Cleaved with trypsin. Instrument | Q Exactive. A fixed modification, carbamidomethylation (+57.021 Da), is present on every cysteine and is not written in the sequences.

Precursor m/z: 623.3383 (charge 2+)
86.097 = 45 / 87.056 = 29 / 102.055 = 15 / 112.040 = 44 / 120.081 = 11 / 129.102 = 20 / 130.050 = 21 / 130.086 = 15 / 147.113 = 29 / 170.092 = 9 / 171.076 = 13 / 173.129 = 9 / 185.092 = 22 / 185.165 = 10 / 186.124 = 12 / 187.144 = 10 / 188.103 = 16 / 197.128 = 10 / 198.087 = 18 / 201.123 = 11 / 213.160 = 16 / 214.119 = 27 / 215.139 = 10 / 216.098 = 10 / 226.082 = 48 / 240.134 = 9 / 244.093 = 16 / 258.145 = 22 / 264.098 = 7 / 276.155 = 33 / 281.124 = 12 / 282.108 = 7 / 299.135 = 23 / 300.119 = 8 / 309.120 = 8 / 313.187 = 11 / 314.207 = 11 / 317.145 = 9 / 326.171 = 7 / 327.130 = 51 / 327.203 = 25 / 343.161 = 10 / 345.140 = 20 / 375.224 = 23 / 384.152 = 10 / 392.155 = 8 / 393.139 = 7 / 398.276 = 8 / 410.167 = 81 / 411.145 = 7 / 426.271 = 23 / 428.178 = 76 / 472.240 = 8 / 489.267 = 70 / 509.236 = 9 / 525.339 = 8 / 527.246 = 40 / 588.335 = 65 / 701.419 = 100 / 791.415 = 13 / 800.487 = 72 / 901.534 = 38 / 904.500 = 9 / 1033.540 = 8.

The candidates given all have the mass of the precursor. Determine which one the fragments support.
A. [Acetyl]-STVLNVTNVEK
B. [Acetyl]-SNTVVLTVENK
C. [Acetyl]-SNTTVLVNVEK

Selected: C, [Acetyl]-SNTTVLVNVEK. Series b and y, matched ions: 5 for A, 6 for B and 11 for C.

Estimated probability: 99%
Ions assigned:
86.097 → imm(L/I)
87.056 → imm(N)
102.055 → a1
129.102 → y1-H2O
130.050 → b1
130.086 → y1-NH3
147.113 → y1
173.129 → int TV-CO
185.165 → int VL-CO
186.124 → int VN-CO
201.123 → int TV
213.160 → int VL
214.119 → int VN
216.098 → a2
226.082 → b2-H2O
244.093 → b2
258.145 → y2-H2O
276.155 → y2
313.187 → int VNV
314.207 → int TVL
317.145 → a3
327.130 → b3-H2O
327.203 → int LVN
343.161 → int NVE
345.140 → b3
375.224 → y3
426.271 → int VLVN
428.178 → b4-H2O
472.240 → y4-NH3
489.267 → y4
527.246 → b5-H2O
588.335 → y5
701.419 → y6
800.487 → y7
901.534 → y8